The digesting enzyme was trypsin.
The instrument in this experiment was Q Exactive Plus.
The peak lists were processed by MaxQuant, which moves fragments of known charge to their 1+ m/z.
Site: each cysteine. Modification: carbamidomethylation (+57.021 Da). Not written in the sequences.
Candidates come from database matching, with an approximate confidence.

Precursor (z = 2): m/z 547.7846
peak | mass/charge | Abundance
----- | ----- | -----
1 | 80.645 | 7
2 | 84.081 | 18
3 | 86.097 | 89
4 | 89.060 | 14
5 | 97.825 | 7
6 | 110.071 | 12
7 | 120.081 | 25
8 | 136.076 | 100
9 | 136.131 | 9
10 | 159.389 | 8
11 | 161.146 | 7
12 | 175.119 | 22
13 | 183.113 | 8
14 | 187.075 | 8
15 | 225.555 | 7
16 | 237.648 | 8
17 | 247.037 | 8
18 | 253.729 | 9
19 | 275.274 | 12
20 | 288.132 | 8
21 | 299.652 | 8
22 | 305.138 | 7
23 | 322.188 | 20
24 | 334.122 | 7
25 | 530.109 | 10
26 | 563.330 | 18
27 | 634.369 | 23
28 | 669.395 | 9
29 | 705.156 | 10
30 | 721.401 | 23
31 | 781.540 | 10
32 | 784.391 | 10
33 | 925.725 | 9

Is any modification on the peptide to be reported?
Yes, as follows: cyclisation to pyroglutamate on the N-terminus.

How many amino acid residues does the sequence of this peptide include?
Peptide length = 9 residues.

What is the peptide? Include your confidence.
(-17.03)-QVYSAQLFR, confident

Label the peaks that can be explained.
86.10 imm L/I | 120.08 imm F | 136.08 imm Y | 175.12 y1 | 183.11 a2 | 322.19 y2 | 563.33 y4 | 634.37 y5 | 721.40 y6

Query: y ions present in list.
y1, y2, y4, y5 and y6.

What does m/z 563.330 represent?
The annotation at m/z 563.330 is y4, which stands for the last 4 residues (QLFR), charge 1+.

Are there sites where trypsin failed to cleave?
No missed sites.